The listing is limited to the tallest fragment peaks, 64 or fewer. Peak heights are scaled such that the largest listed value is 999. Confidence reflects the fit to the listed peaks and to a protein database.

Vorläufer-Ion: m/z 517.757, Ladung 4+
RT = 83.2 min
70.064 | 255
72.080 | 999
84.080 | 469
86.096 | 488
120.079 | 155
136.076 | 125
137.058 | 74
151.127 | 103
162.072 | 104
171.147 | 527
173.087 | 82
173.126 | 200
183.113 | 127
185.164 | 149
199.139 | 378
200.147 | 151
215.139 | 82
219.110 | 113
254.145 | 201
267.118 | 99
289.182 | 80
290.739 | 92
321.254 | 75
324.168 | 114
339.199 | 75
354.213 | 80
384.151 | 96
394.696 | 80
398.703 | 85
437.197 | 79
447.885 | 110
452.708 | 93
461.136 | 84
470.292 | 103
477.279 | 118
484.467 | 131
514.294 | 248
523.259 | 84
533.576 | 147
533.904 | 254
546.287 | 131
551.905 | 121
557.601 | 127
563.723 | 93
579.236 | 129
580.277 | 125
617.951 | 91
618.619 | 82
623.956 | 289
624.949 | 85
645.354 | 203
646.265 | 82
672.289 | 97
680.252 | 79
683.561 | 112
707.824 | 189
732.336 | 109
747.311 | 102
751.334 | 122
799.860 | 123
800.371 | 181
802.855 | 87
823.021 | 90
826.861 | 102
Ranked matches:
  VVISAPSADAPMFVVGVNEK with a calcium ion in place of two protons (+37.947 Da); the site is not settled - 40%
  other - 60%
Fragment matches: 70.06 [immonium P], 72.08 [immonium V], 84.08 [immonium K-17], 86.10 [immonium L/I], 120.08 [immonium F], 171.15 [a2], 470.29 [b5], 546.29 [y5], 645.35 [y6], 707.82 [y13(2+)], 751.33 [y14(2+)], 799.86 [y15(2+)], 826.86 [y16-17(2+)]

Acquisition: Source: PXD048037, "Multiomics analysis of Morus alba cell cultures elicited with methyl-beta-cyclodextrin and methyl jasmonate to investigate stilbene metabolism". Species: Morus alba. Proteins were cut into peptides with trypsin. Instrument and fragmentation method: 6550 iFunnel Q-TOF LC/MS, CID.